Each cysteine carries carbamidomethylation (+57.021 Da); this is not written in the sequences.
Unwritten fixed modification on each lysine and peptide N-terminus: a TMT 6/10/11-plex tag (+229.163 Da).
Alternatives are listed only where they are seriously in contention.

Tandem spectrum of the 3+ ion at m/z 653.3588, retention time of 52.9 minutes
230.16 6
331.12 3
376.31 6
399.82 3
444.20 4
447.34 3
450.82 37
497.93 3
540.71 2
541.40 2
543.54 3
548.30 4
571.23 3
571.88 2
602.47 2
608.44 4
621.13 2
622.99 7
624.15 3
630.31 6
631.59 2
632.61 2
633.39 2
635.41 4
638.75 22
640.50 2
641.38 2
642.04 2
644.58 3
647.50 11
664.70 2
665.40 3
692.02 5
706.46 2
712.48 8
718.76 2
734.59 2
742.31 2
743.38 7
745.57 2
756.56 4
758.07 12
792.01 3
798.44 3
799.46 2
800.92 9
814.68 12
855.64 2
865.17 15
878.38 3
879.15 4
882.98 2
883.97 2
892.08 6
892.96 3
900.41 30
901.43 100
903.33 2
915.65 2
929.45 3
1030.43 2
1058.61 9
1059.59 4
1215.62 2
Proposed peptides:
1. TLWIWECGITAK + a sodium ion in place of a proton (+21.982 Da) (site open): 0.90
Species: Homo sapiens
Explained peaks: 376.31 is y1 +K | 447.34 is y2 +A | 548.30 is y3 +T | 878.38 is y6 +CGI | 1215.62 is y8 +WE(+21.98) | 608.44 is y8 2+ | 664.70 is y9 2+ +I | 758.07 is y10 2+ +W | 814.68 is y11 2+ +L | 331.12 is b1 +T | 444.20 is b2 +L | 630.31 is b3 +W | 743.38 is b4 +I | 929.45 is b5 +W | 756.56 is b10 2+ | 792.01 is b11 2+ +A | 901.43 is a5 | 647.50 is precursor-H2O 3+

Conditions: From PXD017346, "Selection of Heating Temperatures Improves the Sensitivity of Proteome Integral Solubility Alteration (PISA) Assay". Material from Homo sapiens was analysed. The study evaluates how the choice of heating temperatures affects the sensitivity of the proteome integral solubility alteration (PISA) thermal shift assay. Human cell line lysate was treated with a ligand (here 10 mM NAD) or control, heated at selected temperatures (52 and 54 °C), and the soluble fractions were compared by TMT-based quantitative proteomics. Recorded for this sample: material: cell line lysate. Enzyme used for proteolysis: trypsin. Spectra from Orbitrap Fusion, fragmentation method CID. Low-resolution MS/MS; allow 0.5 m/z on fragment masses.